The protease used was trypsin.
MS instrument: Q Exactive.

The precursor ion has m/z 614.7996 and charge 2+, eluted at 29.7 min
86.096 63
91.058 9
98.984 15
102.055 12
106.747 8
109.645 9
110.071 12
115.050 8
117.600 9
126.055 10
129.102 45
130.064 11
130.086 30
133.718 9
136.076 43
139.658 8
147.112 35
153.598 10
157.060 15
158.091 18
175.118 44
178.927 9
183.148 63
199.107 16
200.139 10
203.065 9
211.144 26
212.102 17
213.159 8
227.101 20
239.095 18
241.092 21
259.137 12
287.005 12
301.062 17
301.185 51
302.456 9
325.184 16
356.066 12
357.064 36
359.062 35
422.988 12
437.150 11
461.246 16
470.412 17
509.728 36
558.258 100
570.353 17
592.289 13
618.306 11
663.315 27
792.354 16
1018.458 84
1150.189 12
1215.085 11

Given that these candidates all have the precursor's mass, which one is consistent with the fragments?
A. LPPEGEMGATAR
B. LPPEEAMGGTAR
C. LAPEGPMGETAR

B: LPPEEAMGGTAR.

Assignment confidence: confident
Ion assignments:
| m/z | ion |
|---|---|
| 86.10 | imm L/I |
| 102.06 | imm E |
| 115.05 | int(GG) |
| 158.09 | y1-17 |
| 175.12 | y1 |
| 183.15 | a2 |
| 199.11 | int(PE-28) |
| 211.14 | b2 |
| 227.10 | int(PE) |
| 461.25 | y5 |
| 509.73 | y10^2 |
| 558.26 | y11^2 |
| 592.29 | y6 |
| 663.32 | y7 |
| 792.35 | y8 |
| 1018.46 | y10 |